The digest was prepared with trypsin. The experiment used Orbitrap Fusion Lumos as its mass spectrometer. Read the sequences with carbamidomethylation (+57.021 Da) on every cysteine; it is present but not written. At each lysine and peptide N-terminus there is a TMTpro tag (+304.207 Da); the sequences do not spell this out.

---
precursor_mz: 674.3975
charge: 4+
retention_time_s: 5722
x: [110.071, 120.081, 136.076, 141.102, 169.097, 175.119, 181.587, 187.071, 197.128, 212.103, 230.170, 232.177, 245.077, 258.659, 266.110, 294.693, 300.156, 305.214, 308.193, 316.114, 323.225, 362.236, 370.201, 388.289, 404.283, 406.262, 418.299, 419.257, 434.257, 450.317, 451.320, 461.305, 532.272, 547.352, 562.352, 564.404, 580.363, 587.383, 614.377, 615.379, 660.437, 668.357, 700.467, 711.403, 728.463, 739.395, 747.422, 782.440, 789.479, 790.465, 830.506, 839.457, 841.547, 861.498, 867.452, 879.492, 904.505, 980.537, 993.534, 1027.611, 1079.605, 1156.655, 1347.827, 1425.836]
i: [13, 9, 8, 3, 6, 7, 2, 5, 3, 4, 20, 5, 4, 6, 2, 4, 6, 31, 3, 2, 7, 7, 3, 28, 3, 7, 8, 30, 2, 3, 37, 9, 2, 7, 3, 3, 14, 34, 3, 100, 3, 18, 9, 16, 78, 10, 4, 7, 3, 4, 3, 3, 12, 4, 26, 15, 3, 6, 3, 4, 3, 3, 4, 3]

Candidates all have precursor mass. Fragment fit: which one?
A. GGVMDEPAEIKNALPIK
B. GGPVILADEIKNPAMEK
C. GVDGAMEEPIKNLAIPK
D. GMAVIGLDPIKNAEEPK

The answer is B, GGPVILADEIKNPAMEK.

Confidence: 0.99
Labelled peaks: b4 at 615.379 | b5 at 728.463 | y1 at 451.320 | a4 at 587.383 | intact tag at 305.214 | b2 at 419.257 | y3 at 711.403 | y5 at 879.492 | y2 at 580.363 | b6 at 841.547 | a5 at 700.467 | b1 at 362.236 | y4 at 782.440 | KN internal at 547.352 | LAD internal at 300.156 | PA internal at 169.097 | AD internal at 187.071 | DE internal at 245.077 | DEIK internal at 790.465 | b8 at 1027.611 | NP internal at 212.103 | PA-CO internal at 141.102 | y6 at 993.534 | y2-H2O at 562.352 | b9 at 1156.655 | PV internal at 197.128 | IKN internal at 660.437 | y7 at 1425.836 | EIKN internal at 789.479 | ADE internal at 316.114